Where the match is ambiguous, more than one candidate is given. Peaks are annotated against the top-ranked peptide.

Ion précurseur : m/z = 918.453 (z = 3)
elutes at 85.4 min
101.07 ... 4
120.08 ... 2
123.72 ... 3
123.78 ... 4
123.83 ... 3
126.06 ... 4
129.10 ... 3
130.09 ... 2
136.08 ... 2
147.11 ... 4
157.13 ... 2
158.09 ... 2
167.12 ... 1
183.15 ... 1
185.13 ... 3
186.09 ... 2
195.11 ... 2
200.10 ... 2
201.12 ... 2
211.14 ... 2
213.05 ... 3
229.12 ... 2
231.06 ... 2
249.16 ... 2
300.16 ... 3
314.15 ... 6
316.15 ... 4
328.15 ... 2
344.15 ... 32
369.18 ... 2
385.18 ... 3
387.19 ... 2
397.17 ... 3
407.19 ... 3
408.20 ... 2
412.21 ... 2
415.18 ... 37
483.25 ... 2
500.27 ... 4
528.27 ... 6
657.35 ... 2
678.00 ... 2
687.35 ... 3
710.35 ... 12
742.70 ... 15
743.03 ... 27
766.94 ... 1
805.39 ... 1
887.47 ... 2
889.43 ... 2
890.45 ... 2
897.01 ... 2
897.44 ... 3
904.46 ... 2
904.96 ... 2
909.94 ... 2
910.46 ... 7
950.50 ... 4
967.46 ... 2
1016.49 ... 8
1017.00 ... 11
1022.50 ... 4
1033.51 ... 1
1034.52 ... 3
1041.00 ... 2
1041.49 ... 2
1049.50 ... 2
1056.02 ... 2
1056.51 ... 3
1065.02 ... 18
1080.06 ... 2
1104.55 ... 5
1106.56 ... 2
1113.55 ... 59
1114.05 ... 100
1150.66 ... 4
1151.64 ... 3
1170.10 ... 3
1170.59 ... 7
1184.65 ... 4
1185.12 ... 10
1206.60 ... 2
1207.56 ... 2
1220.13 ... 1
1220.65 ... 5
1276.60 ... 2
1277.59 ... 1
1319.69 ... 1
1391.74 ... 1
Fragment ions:
y1 +K: 147.11
y9: 950.50
y17^2+: 910.46
y19^2+ +PD: 1016.49
y20^2+ +P: 1065.02
y21^2+ +P: 1113.55
y22^2+ +L: 1170.10
b2 +DD: 231.06
b3 +L: 344.15
b4 +A: 415.18
b5 +L: 528.27
y1-H2O: 129.10
y1-NH3: 130.09
y20-H2O^2+: 1056.02
y21-H2O^2+: 1104.55
b4-H2O: 397.17
b20-H2O^2+: 1056.51
a3: 316.15
a4: 387.19
a5: 500.27
DLA internal: 300.16
PPPD internal: 407.19
imm. Q: 101.07
imm. F: 120.08
imm. Y: 136.08
y19^2+ iso1: 1017.00
y21^2+ iso1: 1114.05
y22^2+ iso1: 1170.59
Rank 1: DDLALPPPDYGTSSRAFPTQTAGTFK, probability 90%
Modified residues: none; Molecular formula: C123H185N31O41; Calculated monoisotopic mass: 2752.3344 Da; Explained intensity: 64%; Bond coverage: 9 of 25; Protein match: BAR/IMD domain-containing adapter protein 2 (Baiap2, Q8BKX1); Precursor neutral mass: 2752.337 Da; Order taken from the database: P8-D9, Y10-F17, P18-F25

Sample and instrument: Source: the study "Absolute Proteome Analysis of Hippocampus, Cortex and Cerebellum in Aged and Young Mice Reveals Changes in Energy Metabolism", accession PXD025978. Biological source: Mus musculus. Peptides were produced with trypsin as the protease. Instrument: Q Exactive HF (fragmentation by HCD).